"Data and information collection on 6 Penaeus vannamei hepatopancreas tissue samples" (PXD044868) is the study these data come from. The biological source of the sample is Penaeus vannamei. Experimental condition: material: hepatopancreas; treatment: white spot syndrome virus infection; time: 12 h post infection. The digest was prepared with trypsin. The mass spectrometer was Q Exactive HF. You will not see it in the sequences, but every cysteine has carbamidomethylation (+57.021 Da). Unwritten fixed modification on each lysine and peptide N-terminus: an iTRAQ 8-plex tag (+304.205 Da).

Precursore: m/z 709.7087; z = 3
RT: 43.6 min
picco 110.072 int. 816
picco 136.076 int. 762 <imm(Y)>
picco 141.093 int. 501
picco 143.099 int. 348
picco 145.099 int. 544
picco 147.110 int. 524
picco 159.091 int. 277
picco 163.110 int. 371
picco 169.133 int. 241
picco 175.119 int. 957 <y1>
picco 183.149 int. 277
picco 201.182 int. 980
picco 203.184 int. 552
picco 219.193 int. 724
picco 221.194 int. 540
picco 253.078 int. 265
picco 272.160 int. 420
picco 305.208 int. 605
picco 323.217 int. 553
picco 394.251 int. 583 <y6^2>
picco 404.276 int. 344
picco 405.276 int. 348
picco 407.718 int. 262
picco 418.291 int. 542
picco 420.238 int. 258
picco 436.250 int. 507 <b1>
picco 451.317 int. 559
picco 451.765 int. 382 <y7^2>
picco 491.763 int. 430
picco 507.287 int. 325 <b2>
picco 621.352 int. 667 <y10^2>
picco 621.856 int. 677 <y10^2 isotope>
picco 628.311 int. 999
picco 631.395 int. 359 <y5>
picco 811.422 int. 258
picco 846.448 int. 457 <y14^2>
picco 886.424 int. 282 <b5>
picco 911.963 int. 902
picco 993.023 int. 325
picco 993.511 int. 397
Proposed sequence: MAYSEPIEDRPLVFR
Confidence: firm
Not ruled out: none close
Bond coverage: 7 of 14
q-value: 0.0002
From protein: Angiotensin-converting enzyme (C7M84_021340, A0A3R7QZR9)
Residues: 310-324
Species: Penaeus vannamei
Termini: one end was not made by the enzyme
Residues the ladder does not order: Y3-E5, P6-E8, P11-F14